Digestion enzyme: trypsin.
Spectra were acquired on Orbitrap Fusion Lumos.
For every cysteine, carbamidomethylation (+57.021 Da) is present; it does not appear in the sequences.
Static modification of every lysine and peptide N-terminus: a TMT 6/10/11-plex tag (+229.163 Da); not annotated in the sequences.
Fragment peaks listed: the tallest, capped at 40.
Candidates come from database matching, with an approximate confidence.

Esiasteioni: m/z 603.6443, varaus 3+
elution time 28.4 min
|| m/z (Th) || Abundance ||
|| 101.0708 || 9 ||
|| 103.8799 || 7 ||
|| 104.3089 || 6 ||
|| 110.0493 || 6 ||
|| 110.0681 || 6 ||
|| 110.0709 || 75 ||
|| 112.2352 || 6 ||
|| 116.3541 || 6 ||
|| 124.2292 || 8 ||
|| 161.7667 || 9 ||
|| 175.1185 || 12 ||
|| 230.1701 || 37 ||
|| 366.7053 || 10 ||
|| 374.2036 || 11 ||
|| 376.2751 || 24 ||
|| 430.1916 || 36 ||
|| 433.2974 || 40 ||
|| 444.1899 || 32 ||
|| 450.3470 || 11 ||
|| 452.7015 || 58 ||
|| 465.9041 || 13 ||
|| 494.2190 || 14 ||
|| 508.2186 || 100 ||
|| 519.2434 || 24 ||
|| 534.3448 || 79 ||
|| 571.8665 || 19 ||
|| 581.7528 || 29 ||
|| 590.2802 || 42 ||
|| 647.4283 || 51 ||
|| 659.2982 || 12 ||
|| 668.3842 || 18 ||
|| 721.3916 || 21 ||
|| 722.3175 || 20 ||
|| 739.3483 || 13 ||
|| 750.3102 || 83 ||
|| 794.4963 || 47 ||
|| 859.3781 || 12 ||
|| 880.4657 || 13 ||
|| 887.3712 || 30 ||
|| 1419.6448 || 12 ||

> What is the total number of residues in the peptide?
11 residues long.

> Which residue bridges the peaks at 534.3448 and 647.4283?
The gap amounts to 113.0835; the matching residue is leucine or isoleucine (L/I) at residue mass 113.0841.

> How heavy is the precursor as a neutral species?
1807.911 Da [(m/z − 1.00728) × 3].

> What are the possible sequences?
CEACHQFITGK (99%)

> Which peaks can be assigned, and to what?
101.07 imm(Q); 110.07 imm(H); 230.17 tag ion; 376.28 y1; 433.30 y2; 444.19 b5²⁺; 508.22 b6²⁺; 519.24 b2; 534.34 y3; 581.75 b7²⁺; 590.28 b3; 647.43 y4; 722.32 a4; 750.31 b4; 794.50 y5; 859.38 a5; 887.37 b5

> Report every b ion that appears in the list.
b2, b3, b4, b5, b6 and b7.

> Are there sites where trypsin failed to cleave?
None were missed.

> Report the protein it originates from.
Actin binding LIM protein 1 (ABLIM1, A0ABI7WTD5), residues 285 to 295.

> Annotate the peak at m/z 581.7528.
That's b7²⁺ at m/z 581.7528, in other words the first 7 residues (CEACHQF), charge 2+.